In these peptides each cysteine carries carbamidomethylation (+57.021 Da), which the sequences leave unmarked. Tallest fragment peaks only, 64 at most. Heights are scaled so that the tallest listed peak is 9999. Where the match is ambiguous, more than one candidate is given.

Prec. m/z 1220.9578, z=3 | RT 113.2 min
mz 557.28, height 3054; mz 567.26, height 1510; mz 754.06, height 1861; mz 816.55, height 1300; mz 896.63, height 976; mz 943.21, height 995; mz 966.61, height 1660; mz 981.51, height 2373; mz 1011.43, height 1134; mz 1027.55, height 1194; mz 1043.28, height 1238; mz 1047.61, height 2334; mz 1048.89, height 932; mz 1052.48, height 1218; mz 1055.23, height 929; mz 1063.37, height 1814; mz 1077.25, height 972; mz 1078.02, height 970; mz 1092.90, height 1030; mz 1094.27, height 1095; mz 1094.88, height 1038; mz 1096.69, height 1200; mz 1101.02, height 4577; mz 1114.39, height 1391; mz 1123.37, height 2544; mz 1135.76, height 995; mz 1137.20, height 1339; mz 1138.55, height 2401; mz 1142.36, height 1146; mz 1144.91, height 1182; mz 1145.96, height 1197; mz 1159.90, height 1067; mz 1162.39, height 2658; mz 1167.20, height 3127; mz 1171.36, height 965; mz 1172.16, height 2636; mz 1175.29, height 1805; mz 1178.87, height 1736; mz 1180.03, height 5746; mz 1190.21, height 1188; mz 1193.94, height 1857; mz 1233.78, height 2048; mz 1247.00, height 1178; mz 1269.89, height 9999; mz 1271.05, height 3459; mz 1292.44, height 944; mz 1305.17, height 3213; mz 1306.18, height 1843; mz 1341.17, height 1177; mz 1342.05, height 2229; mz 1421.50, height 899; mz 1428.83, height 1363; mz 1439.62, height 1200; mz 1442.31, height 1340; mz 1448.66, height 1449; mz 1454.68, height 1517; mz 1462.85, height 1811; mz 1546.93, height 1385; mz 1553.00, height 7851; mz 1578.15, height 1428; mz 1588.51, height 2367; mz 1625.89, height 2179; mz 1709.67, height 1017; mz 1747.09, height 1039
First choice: (ac)-AEENAPVEVAAPVAAPTPVLGEPMDLMTALQLVM(ox)K - toss-up; (ac)-AEENAPVEVAAPVAAPTPVLGEPMDLM(ox)TALQLVMK - long shot; (ac)-AEENAPVEVAAPVAAPTPVLGEPM(ox)DLMTALQLVMK - long shot
Precursor neutral mass: 3659.852 Da
Fragment ions, taking the likeliest candidate: 557.28 (b5), 754.06 (y13(2+)), 981.51 (b9), 1052.48 (b10 or y19(2+)), 1101.02 (y20(2+)), 1269.89 (y24(2+)), 1305.17 (y25(2+)), 1341.17 (y26(2+)), 1454.68 (y28(2+)), 1553.00 (y30(2+)), 1588.51 (y31(2+)), 1625.89 (b32-H2O(2+))

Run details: Proteins were cut into peptides with trypsin. Fragmented by CID. Fragment m/z values are accurate only to about 0.5.